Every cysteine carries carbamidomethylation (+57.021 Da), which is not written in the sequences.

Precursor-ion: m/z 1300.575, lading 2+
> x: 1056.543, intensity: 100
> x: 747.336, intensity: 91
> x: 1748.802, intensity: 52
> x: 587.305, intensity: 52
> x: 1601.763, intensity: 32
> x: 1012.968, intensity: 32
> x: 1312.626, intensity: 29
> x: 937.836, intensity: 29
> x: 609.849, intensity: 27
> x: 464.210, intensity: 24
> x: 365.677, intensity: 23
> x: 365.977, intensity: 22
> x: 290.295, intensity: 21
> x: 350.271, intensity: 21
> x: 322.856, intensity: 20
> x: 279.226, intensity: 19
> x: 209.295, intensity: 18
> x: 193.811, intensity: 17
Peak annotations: 587.305 is y5, 747.336 is y6, 1056.543 is y9, 1601.763 is y13
Candidate peptides:
* TNDCDFVFEWETPIVCPDEVK, probability 90%
PTMs: only the fixed ones; Intensity explained: 44%; Bonds covered: 4 of 20; Species: Mus musculus

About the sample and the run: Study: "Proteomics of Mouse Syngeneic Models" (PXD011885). Source species: Mus musculus. The proteins underwent trypsin digestion. Data were collected with HCD fragmentation on Q Exactive.